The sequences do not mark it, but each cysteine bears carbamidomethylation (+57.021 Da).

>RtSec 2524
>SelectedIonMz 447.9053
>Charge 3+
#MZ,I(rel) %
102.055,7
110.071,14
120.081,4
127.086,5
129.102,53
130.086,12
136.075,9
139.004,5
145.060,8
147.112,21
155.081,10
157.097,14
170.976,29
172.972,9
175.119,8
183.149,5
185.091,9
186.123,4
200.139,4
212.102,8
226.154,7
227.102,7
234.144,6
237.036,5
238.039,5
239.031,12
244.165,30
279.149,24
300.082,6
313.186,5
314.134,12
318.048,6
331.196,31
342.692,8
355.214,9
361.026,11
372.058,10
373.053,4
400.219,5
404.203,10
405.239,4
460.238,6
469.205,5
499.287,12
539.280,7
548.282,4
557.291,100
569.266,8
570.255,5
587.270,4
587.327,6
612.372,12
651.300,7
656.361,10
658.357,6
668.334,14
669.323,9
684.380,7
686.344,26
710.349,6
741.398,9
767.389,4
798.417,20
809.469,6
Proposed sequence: AKDQGSVVPESPK (prob. 99%)
Modified residues: none; Elemental formula: C57H96N16O21; Share of listed intensity explained: 57%; Bond coverage: 7 of 12; Measured neutral mass: 1340.694 Da; Residues whose order the peaks leave open: A1-K2, D3-V7
Assigned peaks:
mz,ion
102.055,immonium E
129.102,y1-H2O
130.086,y1-NH3
145.060,GS internal
147.112,y1
157.097,y3-H2O²⁺
185.091,SP internal
200.139,b2
226.154,y2-H2O
227.102,PE internal
244.165,y2
279.149,y5²⁺
313.186,y3-H2O
314.134,PES internal
331.196,y3
460.238,y4
539.280,y5-H2O
557.291,y5
569.266,b6-H2O
570.255,b6-NH3
656.361,y6
668.334,b7-H2O
669.323,b7-NH3
686.344,b7

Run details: Species listed for the study: Macaca mulatta and Rattus norvegicus. Sample conditions: material: dorsolateral prefrontal cortex; time: 19.5 years of age; age group: aged, low tau phosphorylation; extract: heat-stable fraction, total lysate (unenriched). Digestion was done with trypsin. Analysis was carried out on Q Exactive.